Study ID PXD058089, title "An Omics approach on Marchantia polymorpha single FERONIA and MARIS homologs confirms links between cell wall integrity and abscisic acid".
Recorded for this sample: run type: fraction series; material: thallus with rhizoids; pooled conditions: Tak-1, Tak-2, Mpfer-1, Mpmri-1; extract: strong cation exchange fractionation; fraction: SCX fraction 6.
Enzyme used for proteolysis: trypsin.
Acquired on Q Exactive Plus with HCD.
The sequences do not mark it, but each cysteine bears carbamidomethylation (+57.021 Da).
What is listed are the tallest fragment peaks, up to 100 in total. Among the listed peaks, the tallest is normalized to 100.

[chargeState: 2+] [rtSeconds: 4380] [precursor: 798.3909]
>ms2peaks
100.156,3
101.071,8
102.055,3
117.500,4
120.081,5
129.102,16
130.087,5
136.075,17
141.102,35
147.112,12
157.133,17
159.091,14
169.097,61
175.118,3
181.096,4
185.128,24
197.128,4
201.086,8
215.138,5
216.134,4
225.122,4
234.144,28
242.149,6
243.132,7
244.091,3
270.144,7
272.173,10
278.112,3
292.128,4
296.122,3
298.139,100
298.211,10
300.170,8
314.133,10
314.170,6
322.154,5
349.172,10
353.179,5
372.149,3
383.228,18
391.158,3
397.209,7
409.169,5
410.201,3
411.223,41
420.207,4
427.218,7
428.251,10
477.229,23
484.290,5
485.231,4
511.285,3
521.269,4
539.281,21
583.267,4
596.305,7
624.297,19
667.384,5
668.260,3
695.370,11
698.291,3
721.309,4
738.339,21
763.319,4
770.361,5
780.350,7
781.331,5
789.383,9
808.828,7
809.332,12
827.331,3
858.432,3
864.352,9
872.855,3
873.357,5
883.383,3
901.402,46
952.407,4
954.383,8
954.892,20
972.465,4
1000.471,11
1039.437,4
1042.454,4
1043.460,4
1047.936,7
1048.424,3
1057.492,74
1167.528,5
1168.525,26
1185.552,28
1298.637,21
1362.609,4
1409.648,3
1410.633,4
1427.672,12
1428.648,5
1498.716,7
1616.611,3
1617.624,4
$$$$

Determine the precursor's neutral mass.
The expression (m/z − 1.00728) × 2 evaluates to 1594.767 Da.

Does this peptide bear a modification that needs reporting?
No reportable modification.

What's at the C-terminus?
The residue is lysine (K).

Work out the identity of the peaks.
immonium Q	101.071
immonium E	102.055
immonium F	120.081
y1-H2O+	129.102
y1-NH3+	130.087
immonium Y	136.075
a2+	141.102
y1+	147.112
b2+	169.097
internal AE	201.086
internal EL-CO	215.138
y2-H2O+	216.134
internal EL-H2O	225.122
y2+	234.144
internal LQ	242.149
internal EL	243.132
internal GAD	244.091
a3+	270.144
internal YN	278.112
b3+	298.139
internal AEL	314.170
y3+	349.172
a4+	383.228
internal FGAD	391.158
b4+	411.223
y4+	420.207
y5+	477.229
a5+	511.285
b5-H2O+	521.269
b5+	539.281
b6+	596.305
y6+	624.297
b7+	695.370
y7-NH3+	721.309
y7+	738.339
p-H2O++	789.383
b8+	858.432
y8+	901.402
y9+	1000.471
y10+	1057.492
y11-NH3+	1168.525
y11+	1185.552
y12+	1298.637
y13+	1427.672
y14+	1498.716

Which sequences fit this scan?
1. PAELQGVYNFGADSK	firm